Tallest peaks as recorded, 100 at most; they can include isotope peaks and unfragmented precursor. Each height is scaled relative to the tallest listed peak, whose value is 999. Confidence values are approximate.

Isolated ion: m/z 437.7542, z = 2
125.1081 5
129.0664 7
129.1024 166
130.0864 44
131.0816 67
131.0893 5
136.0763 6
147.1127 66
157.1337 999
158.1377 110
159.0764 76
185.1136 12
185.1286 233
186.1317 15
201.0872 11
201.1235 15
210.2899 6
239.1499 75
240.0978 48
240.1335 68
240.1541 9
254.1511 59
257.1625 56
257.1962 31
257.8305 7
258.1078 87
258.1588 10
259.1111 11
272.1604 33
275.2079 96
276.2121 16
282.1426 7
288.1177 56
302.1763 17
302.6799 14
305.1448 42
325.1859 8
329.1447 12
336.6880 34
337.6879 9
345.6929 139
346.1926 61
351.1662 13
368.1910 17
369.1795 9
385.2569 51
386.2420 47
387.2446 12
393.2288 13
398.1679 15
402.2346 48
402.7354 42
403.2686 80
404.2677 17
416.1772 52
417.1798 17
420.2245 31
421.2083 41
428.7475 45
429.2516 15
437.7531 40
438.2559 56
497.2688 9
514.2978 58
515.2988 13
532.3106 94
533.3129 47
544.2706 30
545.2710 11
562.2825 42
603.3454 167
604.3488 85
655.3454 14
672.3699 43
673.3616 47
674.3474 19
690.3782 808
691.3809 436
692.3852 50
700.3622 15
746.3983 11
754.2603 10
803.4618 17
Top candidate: ALSAEQKK - firm
Mods: none
Formula: C37H67N11O13
Precursor mass error: +2.1 ppm
Matched intensity: 88%
Precursor neutral mass: 873.494 Da
Matched peaks: y_1-H2O 129.1024 | y_1-NH3 130.0864 | internal-SA-CO 131.0816 | y_1-NH3+i 131.0893 | y_1 147.1127 | a_2 157.1337 | a_2+i 158.1377 | internal-SA 159.0764 | b_2 185.1286 | b_2+i 186.1317 | internal-AE 201.0872 | internal-LS 201.1235 | internal-EQ-H2O 240.0978 | b_3-H2O 254.1511 | internal-QK 257.1625 | y_2-H2O 257.1962 | internal-EQ 258.1078 | internal-EQ+i 259.1111 | b_3 272.1604 | y_2 275.2079 | y_2+i 276.2121 | internal-SAE 288.1177 | y_5(2+) 302.1763 | y_5(2+)+i 302.6799 | b_4-H2O 325.1859 | internal-AEQ 329.1447 | y_6-H2O(2+) 336.6880 | y_6(2+) 345.6929 | y_6(2+)+i 346.1926 | y_3-H2O 385.2569 | y_3-NH3 386.2420 | y_3-NH3+i 387.2446 | y_7-H2O(2+) 393.2288 | y_7(2+) 402.2346 | y_7(2+)+i 402.7354 | y_3 403.2686 | internal-SAEQ 416.1772 | internal-SAEQ+i 417.1798 | precursor-H2O(2+) 428.7475 | precursor-H2O(2+)+i 429.2516 | precursor(2+) 437.7531 | y_4-H2O 514.2978 | y_4-H2O+i 515.2988 | y_4 532.3106 | y_4+i 533.3129 | y_5 603.3454 | y_5+i 604.3488 | y_6-H2O 672.3699 | y_6 690.3782 | y_6+i 691.3809 | y_6+2i 692.3852 | y_7 803.4618

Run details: This sample is of Homo sapiens origin. The method of fragmentation was HCD.